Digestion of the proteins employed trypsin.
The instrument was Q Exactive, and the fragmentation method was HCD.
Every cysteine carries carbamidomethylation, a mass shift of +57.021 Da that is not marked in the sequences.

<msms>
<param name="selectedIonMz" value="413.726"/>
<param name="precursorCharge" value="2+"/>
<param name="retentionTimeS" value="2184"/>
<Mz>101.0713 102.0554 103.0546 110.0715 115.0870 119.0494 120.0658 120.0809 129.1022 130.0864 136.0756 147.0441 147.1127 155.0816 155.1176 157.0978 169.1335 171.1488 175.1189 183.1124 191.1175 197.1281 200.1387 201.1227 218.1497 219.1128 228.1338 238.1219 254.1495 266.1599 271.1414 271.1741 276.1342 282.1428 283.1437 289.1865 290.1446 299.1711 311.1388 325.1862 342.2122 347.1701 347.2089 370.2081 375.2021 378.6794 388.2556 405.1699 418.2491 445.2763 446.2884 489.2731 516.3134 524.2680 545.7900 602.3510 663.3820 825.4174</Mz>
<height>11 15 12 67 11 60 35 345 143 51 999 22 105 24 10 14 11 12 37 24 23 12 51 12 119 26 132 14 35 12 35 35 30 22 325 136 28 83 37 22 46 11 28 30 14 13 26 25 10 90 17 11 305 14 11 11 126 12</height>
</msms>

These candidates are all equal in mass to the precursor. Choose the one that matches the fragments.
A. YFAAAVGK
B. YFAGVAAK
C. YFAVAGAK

Pick B, YFAGVAAK. Looking at matched b and y ions, we get 5 for A, 8 for B and 6 for C.

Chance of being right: 0.99
Peak identities: 120.0809 immonium F | 129.1022 y(1)-H2O+ | 130.0864 y(1)-NH3+ | 136.0756 immonium Y | 147.1127 y(1)+ | 157.0978 internal GV | 191.1175 internal FA-CO | 200.1387 y(2)-H2O+ | 201.1227 y(2)-NH3+ | 218.1497 y(2)+ | 219.1128 internal FA | 228.1338 internal AGV | 271.1741 y(3)-H2O+ | 276.1342 internal FAG | 283.1437 a(2)+ | 289.1865 y(3)+ | 299.1711 internal AGVA | 311.1388 b(2)+ | 375.2021 internal FAGV | 388.2556 y(4)+ | 445.2763 y(5)+ | 516.3134 y(6)+ | 663.3820 y(7)+